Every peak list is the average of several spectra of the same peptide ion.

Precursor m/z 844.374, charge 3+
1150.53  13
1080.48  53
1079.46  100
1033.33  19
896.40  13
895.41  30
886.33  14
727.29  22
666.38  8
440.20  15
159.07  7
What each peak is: 440.20 -> y4 | 727.29 -> y7 | 895.41 -> y9 | 1079.46 -> y11 | 1150.53 -> y12 | 886.33 -> b8 | 1033.33 -> b9 | 896.40 -> y9 13C | 1080.48 -> y11 13C
Peptide call: FDHPM[+15.9949]GNAM[+15.9949]YGQAPSPASEAPAPR
Probability correct: 90%
Mods: oxidation on M5 and oxidation on M9; Chemical formula: C108H159N31O36S2; Monoisotopic mass: 2530.1005 Da; Matched intensity: 95%; Backbone bonds with an ion: 7 of 23; Residues the ladder does not order: F1-A8, Y10-Q12, P14-S15, P16-A17, S18-A20, P21-R24

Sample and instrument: Taxon: Zea mays. Dissociation method: HCD. MS2 resolution: low (0.5 m/z tolerance).